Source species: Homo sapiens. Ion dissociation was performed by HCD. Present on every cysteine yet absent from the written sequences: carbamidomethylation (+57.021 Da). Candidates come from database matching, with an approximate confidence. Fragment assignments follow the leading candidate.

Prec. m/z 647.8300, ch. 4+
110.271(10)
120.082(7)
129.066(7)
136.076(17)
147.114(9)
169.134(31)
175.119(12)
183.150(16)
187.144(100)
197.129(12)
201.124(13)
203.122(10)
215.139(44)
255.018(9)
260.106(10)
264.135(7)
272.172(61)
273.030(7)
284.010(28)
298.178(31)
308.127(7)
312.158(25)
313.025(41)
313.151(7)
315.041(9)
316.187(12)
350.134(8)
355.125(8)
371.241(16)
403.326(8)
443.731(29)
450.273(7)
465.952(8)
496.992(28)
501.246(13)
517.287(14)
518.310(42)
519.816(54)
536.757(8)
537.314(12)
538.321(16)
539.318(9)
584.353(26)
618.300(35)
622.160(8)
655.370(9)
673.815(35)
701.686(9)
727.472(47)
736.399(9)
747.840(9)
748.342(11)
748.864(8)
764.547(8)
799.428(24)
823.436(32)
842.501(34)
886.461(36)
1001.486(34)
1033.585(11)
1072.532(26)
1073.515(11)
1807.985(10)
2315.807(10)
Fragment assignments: y1 = 175.119, y2 = 272.172, y3 = 371.241, y4 = 518.310, y5 = 655.370, y7 = 799.428, y8 = 886.461, y8^2+ = 443.731, y9 = 1001.486, y9^2+ = 501.246, y10 = 1072.532, y10^2+ = 536.757, y11^2+ = 618.300, y13^2+ = 747.840, b2 = 215.139, b3 = 316.187, y12-17^2+ = 673.815, b2-18 = 197.129, b3-18 = 298.178, a2 = 187.144, MQ internal = 260.106, PSQ internal = 313.151, YAD internal = 350.134, F immonium = 120.082, Y immonium = 136.076, y13^2+ iso1 = 748.342
Sequence: TLTLGPPSQVVMQYADSGSHFVPR at M+1 0.75; TLTLGPPSQVVMQ(deam)YADSGSHFVPR 0.05; TLTLGPPSQ(deam)VVMQYADSGSHFVPR 0.05
Source protein: Ataxin-1 (ATXN1, P54253)
Species: Homo sapiens